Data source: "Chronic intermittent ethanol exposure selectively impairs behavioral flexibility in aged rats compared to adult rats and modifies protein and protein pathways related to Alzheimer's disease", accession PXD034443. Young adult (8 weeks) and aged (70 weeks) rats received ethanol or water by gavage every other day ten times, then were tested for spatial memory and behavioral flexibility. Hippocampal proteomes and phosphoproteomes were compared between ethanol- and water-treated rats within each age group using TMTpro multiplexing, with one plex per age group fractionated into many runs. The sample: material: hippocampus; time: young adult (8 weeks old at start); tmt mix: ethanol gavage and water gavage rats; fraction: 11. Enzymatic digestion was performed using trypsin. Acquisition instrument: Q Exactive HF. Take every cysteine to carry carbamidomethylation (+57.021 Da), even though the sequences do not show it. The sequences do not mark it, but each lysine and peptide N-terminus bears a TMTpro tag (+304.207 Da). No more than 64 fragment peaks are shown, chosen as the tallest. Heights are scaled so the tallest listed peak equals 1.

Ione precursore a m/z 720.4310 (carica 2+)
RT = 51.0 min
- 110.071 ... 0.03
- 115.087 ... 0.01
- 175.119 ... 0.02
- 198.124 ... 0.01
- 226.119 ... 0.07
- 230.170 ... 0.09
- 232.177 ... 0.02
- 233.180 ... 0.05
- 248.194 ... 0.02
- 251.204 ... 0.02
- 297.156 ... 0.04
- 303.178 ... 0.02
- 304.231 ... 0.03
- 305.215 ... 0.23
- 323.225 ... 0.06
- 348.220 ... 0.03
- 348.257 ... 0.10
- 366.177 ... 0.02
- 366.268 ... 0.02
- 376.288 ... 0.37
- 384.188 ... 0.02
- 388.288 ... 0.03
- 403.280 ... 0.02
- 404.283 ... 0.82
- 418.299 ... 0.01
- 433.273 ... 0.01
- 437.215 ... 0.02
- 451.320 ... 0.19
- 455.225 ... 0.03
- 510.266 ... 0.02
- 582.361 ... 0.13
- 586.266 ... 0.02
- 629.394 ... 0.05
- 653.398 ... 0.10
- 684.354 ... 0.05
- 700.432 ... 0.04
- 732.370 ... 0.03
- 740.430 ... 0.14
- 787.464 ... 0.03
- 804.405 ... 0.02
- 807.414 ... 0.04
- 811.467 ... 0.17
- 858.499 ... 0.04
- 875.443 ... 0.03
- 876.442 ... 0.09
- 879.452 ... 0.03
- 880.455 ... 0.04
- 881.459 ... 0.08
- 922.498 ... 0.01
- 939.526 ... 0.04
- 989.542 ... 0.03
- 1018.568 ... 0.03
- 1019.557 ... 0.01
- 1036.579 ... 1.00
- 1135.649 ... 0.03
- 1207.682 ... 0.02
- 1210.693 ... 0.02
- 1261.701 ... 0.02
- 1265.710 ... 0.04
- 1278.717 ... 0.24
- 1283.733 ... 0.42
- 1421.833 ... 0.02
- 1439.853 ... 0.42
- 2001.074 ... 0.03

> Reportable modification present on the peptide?
No, none.

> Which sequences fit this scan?
#1 VPQASAMK, 99%

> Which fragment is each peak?
198.12 (internal PQ-CO), 226.12 (internal PQ), 297.16 (internal PQA), 305.22 (tag ion), 376.29 (a1+), 384.19 (internal PQAS), 404.28 (b1+), 451.32 (y1+), 455.23 (internal PQASA), 582.36 (y2+), 586.27 (internal PQASAM), 629.39 (b3+), 653.40 (y3+), 700.43 (b4+), 740.43 (y4+), 787.46 (b5+), 811.47 (y5+), 858.50 (b6+), 922.50 (y6-NH3+), 939.53 (y6+), 989.54 (b7+), 1018.57 (y7-H2O+), 1019.56 (y7-NH3+), 1036.58 (y7+), 1439.85 (precursor+)

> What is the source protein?
Adenosylhomocysteinase-like 2 (Ahcyl2, A0A8I6ABA9), residues 119 to 126.